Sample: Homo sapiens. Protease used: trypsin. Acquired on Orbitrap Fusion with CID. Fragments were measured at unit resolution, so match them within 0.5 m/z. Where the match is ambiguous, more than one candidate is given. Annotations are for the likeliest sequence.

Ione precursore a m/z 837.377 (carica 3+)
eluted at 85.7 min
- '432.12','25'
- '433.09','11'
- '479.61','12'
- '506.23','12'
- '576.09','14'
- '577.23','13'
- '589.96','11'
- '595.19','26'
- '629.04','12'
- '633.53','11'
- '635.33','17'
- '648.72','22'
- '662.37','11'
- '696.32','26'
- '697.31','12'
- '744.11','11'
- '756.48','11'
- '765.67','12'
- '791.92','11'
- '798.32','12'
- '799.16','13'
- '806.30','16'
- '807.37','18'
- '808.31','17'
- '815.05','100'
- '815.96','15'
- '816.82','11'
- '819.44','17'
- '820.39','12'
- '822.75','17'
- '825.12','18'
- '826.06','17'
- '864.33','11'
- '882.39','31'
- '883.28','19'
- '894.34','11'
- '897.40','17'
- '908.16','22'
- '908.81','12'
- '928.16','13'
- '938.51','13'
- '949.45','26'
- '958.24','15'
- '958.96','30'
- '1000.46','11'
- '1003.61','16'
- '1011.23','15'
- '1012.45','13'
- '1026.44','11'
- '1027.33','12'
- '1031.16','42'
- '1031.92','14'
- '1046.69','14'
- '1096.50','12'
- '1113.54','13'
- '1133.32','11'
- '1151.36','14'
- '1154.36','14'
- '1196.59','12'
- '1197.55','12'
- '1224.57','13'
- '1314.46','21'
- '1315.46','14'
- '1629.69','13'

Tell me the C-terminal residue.
Arginine (R).

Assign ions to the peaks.
432.12 y3; 595.19 y4; 696.32 y5; 882.39 y6; 1011.23 y7; 506.23 y7 2+; 1196.59 y9; 949.45 b6; 1151.36 b8; 1314.46 b9; 815.05 b12 2+; 908.16 b13 2+; 958.24 b14 2+; 864.33 y6-H2O; 648.72 b9-H2O 2+; 1031.16 b15-H2O 2+; 697.31 y5 isotope; 883.28 y6 isotope; 1315.46 b9 isotope

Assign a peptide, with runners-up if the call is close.
[TMT6plex]-TM[Oxidation]NDLEDSYGQEWTYEQR (0.90)